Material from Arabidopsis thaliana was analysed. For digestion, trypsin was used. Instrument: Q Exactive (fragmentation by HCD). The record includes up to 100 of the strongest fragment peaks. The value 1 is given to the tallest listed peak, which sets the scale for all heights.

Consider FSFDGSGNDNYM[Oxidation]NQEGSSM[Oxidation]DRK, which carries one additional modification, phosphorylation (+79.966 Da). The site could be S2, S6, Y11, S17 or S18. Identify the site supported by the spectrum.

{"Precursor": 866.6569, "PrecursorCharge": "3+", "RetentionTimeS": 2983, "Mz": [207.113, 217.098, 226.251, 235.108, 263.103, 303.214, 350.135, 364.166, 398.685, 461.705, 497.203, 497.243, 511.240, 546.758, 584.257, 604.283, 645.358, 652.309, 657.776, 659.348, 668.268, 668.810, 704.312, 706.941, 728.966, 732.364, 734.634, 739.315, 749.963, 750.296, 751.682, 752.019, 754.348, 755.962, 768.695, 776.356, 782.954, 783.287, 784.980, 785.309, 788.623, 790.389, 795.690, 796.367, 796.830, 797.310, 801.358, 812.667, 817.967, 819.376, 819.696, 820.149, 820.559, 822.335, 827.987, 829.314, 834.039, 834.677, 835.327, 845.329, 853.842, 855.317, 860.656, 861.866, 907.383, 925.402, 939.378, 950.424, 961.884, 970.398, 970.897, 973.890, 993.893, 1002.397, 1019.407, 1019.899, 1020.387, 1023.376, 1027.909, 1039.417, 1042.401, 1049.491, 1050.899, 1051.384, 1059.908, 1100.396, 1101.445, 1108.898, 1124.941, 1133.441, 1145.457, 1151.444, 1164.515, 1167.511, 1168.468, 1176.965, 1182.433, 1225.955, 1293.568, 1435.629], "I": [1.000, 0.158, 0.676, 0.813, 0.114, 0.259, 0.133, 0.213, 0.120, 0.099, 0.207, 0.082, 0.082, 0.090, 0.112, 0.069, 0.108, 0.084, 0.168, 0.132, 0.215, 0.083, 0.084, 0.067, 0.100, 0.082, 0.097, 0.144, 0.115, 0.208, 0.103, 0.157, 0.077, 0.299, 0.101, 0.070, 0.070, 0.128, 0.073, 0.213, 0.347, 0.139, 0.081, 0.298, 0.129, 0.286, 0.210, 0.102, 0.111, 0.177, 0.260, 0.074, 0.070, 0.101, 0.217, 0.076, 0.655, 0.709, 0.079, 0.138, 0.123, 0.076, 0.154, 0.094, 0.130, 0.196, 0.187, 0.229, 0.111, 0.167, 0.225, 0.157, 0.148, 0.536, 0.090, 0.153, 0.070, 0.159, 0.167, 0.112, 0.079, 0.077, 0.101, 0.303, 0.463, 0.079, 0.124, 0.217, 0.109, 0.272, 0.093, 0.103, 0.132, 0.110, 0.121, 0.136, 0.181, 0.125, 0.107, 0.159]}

The position is S6, as in FSFDGS[Phospho]GNDNYM[Oxidation]NQEGSSM[Oxidation]DRK. Ion(s) b2 at 235.108, y18^2 at 1051.384 and y19^2 at 1108.898: match for S6, no match for S2. The observation of y14^2 at 853.842 and y16^2 at 939.378 is consistent with S6 and inconsistent with Y11. The modification must be on S6, not on S17, to fit y7 at 796.367, y8 at 925.402 and y16^2 at 939.378.

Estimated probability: 99%
Fragment annotation:
207.113	a2
235.108	b2
1002.397	y18-H3PO4^2
1059.908	y19-H3PO4^2
788.623	y20^3
1051.384	y18^2
796.367	y7
1133.441	y20-H3PO4^2
303.214	y2
1108.898	y19^2
364.166	b3-H2O
497.203	b4
925.402	y8
939.378	y16^2
1182.433	y20^2
657.776	y11^2
1023.376	b10-H3PO4
217.098	b2-H2O
973.890	y17-H3PO4^2
860.656	precursor-H2O^3
845.329	y14-NH3^2
1176.965	y21-H3PO4^2
350.135	int(SFD)
1225.955	y21^2
853.842	y14^2
398.685	y7^2
263.103	int(FD)
584.257	y10^2
1167.511	y10
652.309	y5
732.364	y7-CH4SO